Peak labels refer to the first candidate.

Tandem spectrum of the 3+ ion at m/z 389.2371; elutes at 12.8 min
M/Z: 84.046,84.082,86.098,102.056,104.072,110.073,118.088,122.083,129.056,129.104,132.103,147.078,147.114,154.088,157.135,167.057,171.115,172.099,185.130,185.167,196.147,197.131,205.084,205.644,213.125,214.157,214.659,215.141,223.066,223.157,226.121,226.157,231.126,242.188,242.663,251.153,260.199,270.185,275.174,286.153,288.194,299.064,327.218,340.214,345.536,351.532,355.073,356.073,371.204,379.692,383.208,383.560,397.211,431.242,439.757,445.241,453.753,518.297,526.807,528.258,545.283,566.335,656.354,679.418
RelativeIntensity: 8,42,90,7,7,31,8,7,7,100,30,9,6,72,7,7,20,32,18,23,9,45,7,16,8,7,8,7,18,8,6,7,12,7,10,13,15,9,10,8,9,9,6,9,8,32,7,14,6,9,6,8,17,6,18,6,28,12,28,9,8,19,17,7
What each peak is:
m/z 132.103: y1 +L
m/z 260.199: y2 +K
m/z 286.153: b2 +RE
m/z 528.258: b4 +QN
m/z 656.354: b5 +K
m/z 397.211: b6++ +H
m/z 453.753: b7++ +I
m/z 242.188: y2-H2O
m/z 445.241: b7-NH3++
m/z 383.560: precursor-NH3+++
m/z 371.204: int QNK
m/z 84.046: immonium E-H2O
m/z 84.082: immonium K-NH3
m/z 86.098: immonium L/I
m/z 102.056: immonium E
m/z 110.073: immonium H
Sequences that fit:
1. REQNKHIKL | 99%
PTMs: none
Calculated monoisotopic mass: 1164.6727 Da
Mass error: +14.3 ppm
Backbone bonds with an ion: 6 of 8
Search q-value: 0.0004
Protein's organism: Homo sapiens

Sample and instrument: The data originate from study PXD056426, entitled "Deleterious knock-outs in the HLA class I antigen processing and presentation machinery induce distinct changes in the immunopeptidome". Derived from Homo sapiens. Sample conditions: strain: HAP1; material: cultured cells; extract: HLA class I immunopeptides (W6/32 immunoprecipitation). No enzymatic digestion preceded the measurement of these peptides. Spectra were acquired by HCD fragmentation; the instrument was Q Exactive HF.